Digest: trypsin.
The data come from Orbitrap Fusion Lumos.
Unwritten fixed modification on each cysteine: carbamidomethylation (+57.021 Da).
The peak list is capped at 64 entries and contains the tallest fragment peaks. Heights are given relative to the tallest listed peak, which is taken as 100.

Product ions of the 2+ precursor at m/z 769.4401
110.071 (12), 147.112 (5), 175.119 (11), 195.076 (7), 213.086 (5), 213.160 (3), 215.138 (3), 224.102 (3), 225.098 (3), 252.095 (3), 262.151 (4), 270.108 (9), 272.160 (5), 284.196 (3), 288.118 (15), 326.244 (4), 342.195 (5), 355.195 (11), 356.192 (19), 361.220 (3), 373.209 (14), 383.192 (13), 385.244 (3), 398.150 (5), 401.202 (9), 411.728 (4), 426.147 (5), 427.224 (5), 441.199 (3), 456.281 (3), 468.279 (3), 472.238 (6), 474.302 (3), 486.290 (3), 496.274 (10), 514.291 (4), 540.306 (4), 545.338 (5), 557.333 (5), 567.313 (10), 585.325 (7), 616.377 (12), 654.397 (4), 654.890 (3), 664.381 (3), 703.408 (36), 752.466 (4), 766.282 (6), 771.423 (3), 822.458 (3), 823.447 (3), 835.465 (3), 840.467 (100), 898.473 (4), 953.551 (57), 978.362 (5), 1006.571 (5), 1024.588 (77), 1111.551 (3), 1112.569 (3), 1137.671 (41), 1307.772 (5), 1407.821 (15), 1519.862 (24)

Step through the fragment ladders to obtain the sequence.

Since the precursor at m/z 769.4401 has charge 2+, its neutral mass is 1536.866 Da.

y series (read from the C-terminus; start 19.018, water plus a proton):
y1 175.119: +156.101 = R
y2 262.151: +87.032 = S
y3 361.220: +99.069 = V
y4 474.302: +113.082 = L/I
y5 545.338: +71.036 = A
y6 616.377: +71.039 = A
y7 703.408: +87.031 = S
y8 840.467: +137.059 = H
y9 953.551: +113.084 = L/I
y10 1024.588: +71.037 = A
y11 1137.671: +113.083 = L/I
y13 1307.772: +170.101 = a gap that could be A + V, or G + L/I
Last y -> MH+ (whole peptide): 230.10 = a gap that could be E + T, or M + V

b-ion ladder, read starting at the N-terminus, from a single proton (1.007):
b(n) 288.118: +287.111 = a gap that could be T + W
b(n) 401.202: +113.084 = L/I
b(n) 514.291: +113.089 = L/I
b(n) 585.325: +71.034 = A
b(n) 835.465: +250.140 = a gap that could be H + L/I

From b 288.118, y 1307.772 and the neutral mass: 57.01 = G

That gives (230.10 Da)GLLALHSAALVSR; these steps do not settle the rest. L = Leu or Ile.

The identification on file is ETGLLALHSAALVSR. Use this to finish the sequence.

ET weighs 230.090, for the gap of 230.10.
Whole peptide: calculated 1536.862 Da, measured 1536.866.

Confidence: secure, 99%
Assignments: 110.071 immonium H | 175.119 y1 | 213.086 b2-H2O | 213.160 internal-LV | 225.098 internal-HS | 262.151 y2 | 270.108 b3-H2O | 272.160 internal-TGL | 284.196 internal-GLL | 288.118 b3 | 361.220 y3 | 373.209 a4 | 383.192 b4-H2O | 385.244 internal-TGLL | 401.202 b4 | 411.728 y8-H2O++ | 474.302 y4 | 486.290 a5 | 496.274 b5-H2O | 514.291 b5 | 545.338 y5 | 567.313 b6-H2O | 585.325 b6 | 616.377 y6 | 654.397 y13++ | 703.408 y7 | 822.458 y8-H2O | 823.447 y8-NH3 | 835.465 b8 | 840.467 y8 | 953.551 y9 | 1006.571 y10-H2O | 1024.588 y10 | 1137.671 y11 | 1307.772 y13